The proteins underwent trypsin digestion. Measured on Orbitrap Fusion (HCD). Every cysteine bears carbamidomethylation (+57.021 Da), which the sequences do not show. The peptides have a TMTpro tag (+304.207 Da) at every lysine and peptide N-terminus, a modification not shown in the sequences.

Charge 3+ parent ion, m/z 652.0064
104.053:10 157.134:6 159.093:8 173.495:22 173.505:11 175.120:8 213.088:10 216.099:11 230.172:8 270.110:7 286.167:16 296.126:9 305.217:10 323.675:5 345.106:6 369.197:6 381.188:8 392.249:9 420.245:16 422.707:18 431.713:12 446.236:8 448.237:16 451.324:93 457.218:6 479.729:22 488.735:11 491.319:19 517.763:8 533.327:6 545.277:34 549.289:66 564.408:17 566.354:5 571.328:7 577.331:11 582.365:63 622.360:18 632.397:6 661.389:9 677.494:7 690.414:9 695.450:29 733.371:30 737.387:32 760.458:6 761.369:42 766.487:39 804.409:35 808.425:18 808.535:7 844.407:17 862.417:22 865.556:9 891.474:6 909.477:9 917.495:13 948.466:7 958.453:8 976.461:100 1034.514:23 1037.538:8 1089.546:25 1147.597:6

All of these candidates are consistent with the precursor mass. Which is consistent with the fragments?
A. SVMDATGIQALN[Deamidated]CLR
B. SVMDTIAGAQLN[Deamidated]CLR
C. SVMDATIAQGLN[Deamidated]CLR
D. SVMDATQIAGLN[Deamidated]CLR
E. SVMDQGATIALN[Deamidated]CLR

Selected: D, SVMDATQIAGLN[Deamidated]CLR. Matched fragment ions of the b and y series: 8 for A, 7 for B, 9 for C, 12 for D and 6 for E.

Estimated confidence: good, 95%
Labelled peaks: 104.053: Imm-M, 175.120: y1, 305.217: whole tag, 392.249: b1, 448.237: y3, 491.319: b2, 622.360: b3, 733.371: y6, 737.387: b4, 804.409: y7, 808.425: b5, 909.477: b6, 917.495: y8, 1037.538: b7